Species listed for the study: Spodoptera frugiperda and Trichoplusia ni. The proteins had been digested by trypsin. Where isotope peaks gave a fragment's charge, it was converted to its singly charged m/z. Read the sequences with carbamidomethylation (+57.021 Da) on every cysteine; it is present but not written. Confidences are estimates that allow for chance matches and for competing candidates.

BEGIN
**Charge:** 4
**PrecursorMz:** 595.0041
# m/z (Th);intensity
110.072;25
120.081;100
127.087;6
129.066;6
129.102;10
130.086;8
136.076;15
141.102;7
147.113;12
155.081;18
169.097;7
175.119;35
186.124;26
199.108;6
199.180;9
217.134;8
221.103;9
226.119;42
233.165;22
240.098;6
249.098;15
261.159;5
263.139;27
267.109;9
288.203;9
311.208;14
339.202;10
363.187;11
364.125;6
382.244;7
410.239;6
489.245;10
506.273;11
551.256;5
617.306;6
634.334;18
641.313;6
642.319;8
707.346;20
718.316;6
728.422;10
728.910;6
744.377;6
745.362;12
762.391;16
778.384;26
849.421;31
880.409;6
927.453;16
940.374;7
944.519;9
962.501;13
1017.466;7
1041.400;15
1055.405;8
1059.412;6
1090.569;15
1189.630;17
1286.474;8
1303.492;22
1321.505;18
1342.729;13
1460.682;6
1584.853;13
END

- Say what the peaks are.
  - 175.119: y1 +R
- 288.203: y2 +I
- 506.273: y3 +W[+31.9898]
- 634.334: y4 +Q
- 762.391: y5 +Q
- 267.109: b2 +EH
- 1059.412: b8
- 1321.505: b10 +FD
- 489.245: y3-NH3
- 617.306: y4-NH3
- 745.362: y5-NH3
- 249.098: b2-H2O
- 364.125: b3-H2O
- 1041.400: b8-H2O
- 1303.492: b10-H2O
- 110.072: immonium H
- 120.081: immonium F
- 136.076: immonium Y

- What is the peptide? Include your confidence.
  EHDYRDENFDFM[+15.9949]QQW[+31.9898]IR
Confidence in the match: fairly confident

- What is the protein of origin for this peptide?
  Dynein light intermediate chain (LOC118273159, A0A9R0EN08, Spodoptera frugiperda), residues 238 to 254 (not unique: other genes encoding it, 1).

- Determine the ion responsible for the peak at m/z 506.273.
  mz=506.273; ion=y3; description=the last 3 residues (WIR), charge 1+

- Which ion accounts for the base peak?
  The ion observed at m/z 120.081 is immonium F. It represents the immonium ion of phenylalanine.